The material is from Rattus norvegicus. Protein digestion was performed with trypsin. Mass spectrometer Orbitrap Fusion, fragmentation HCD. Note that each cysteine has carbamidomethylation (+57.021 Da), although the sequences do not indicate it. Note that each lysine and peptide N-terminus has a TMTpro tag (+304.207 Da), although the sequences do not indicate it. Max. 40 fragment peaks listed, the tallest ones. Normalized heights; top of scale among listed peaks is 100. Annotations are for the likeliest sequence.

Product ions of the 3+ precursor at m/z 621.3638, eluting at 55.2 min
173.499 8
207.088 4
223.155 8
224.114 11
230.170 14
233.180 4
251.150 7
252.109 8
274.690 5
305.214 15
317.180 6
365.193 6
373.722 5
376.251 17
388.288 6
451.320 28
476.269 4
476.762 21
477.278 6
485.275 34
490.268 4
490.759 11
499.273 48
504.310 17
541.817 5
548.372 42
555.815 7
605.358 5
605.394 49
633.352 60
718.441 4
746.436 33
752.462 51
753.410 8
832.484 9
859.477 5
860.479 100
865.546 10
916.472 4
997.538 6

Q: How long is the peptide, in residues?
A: Peptide length = 11 residues.

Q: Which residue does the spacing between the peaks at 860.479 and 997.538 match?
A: The residue mass of histidine (H) is 137.059, which matches the gap of 137.059.

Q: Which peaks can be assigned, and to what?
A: 451.320 = y1 +K | 548.372 = y2 +P | 274.690 = y2 2+ | 605.394 = y3 +G | 752.462 = y4 +F | 865.546 = y5 +L | 376.251 = b1 +A | 504.310 = b2 +Q | 633.352 = b3 +E | 746.436 = b4 +I | 860.479 = b5 +N | 997.538 = b6 +H | 499.273 = b6 2+ | 555.815 = b7 2+ +L | 490.268 = b6-H2O 2+ | 490.759 = b6-NH3 2+ | 605.358 = a3 | 718.441 = a4 | 832.484 = a5 | 223.155 = int. HL-CO | 224.114 = int. NH-CO | 251.150 = int. HL | 252.109 = int. NH | 365.193 = int. INH | 305.214 = intact tag

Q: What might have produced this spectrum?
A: AQEINHLFGPK
Assignment confidence: 0.99
Alternative assignments: none